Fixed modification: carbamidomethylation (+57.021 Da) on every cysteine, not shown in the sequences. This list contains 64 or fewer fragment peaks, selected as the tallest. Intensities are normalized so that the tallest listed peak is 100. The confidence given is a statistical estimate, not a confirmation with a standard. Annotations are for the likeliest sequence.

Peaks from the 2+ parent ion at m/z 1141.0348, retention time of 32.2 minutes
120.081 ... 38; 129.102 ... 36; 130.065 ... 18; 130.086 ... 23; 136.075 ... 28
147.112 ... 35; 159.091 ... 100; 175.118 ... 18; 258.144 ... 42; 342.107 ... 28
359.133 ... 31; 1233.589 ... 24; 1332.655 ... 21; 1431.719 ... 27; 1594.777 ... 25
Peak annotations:
147.112,y(1) +K
1233.589,y(11)
1332.655,y(12) +V
1431.719,y(13) +V
1594.777,y(14) +Y
359.133,b(3) +WGD
129.102,y(1)-H2O
130.086,y(1)-NH3
258.144,y(2)-H2O
120.081,immonium F
136.075,immonium Y
159.091,immonium W
Candidate: WGDAGAEYVVESTGVFTTLEK with a sodium ion in place of a proton (+21.982 Da) (unlocalised)
Posterior probability: 40%

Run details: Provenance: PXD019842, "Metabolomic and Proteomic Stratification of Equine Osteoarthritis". Sample origin: Equus caballus. Synovial fluid treated with hyaluronidase and filtered; native or ProteoMiner-depleted; trypsin (plus Lys-C for depleted) digestion; nanoLC Q Exactive, 60, 90 or 120 min gradients. Experimental condition: material: synovial fluid; extract: ProteoMiner depleted. The enzyme used for digestion was trypsin. Acquisition was done on Q Exactive.